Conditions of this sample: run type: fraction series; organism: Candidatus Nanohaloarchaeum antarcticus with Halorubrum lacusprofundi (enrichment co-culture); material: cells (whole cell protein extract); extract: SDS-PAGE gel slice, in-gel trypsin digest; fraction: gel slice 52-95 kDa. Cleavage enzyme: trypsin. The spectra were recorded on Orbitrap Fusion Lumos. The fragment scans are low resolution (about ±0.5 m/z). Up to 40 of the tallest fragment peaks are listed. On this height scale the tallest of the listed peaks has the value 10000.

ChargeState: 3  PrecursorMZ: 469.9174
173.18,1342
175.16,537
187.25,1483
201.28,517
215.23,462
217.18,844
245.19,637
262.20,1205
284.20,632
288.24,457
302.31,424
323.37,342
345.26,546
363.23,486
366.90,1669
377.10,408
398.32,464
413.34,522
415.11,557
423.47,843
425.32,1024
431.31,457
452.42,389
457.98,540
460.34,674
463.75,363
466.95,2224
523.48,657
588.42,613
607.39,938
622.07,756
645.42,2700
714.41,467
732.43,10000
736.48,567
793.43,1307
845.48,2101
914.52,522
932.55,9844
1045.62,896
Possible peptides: {"FNTISISGYHIR": "firm"}
Calculated monoisotopic mass: 1406.7306 Da; Precursor error: -0.2 ppm; Bond coverage: 10 of 11; Measured neutral mass: 1406.730 Da; Order taken from the database: F1-N2
Explained peaks:
| m/z | ion |
|---|---|
| 175.16 | y1 |
| 262.20 | b2 |
| 288.24 | y2 |
| 323.37 | y5²⁺ |
| 345.26 | b3-H2O |
| 363.23 | b3 |
| 366.90 | y6²⁺ |
| 423.47 | y7²⁺ |
| 425.32 | y3 |
| 457.98 | y8-H2O²⁺ |
| 466.95 | y8²⁺ |
| 523.48 | y9²⁺ |
| 588.42 | y4 |
| 622.07 | y11-H2O²⁺ |
| 645.42 | y5 |
| 714.41 | y6-H2O |
| 732.43 | y6 |
| 845.48 | y7 |
| 914.52 | y8-H2O |
| 932.55 | y8 |
| 1045.62 | y9 |